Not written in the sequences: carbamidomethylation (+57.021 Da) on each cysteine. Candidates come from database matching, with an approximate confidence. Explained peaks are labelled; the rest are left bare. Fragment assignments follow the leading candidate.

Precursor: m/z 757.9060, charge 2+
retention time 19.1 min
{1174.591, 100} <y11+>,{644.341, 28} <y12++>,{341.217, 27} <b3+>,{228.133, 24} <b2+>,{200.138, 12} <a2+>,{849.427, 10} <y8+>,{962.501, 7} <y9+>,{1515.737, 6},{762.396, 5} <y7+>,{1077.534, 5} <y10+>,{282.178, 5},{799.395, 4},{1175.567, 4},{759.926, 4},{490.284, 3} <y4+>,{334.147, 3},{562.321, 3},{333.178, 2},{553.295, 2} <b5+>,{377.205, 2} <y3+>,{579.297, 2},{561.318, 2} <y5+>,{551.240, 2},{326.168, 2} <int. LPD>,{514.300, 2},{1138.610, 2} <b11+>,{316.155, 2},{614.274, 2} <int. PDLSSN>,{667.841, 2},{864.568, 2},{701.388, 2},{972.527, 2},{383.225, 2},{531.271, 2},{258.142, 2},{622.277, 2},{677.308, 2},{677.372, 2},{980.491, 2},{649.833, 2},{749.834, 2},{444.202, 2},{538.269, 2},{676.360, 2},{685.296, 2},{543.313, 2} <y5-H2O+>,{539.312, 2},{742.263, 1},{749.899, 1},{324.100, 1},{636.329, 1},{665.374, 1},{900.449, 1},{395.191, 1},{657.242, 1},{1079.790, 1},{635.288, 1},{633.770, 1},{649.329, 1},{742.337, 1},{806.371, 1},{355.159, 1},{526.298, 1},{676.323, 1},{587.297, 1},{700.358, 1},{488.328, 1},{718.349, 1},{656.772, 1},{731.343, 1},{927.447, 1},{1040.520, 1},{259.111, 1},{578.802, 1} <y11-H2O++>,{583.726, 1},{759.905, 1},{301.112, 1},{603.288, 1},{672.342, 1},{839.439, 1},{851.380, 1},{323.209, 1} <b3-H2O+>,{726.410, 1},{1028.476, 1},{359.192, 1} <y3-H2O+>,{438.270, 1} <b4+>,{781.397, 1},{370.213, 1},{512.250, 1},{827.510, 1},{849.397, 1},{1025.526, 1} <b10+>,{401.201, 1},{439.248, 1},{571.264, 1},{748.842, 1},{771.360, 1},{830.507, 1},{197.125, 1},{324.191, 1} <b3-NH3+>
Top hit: NILPDLSSNALETK (prob. 0.90)
Matched intensity: 65% | Residues whose order the peaks leave open: N1-I2, S8-N9, E12-K14

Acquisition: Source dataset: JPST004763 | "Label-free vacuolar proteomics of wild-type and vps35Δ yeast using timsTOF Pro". Sample source (organism): Saccharomyces cerevisiae. Recorded for this sample: strain: BY4741; material: isolated vacuoles; genotype: vps35 deletion; time: stationary phase. The digesting enzyme was trypsin. Tandem mass spectra were obtained on timsTOF Pro.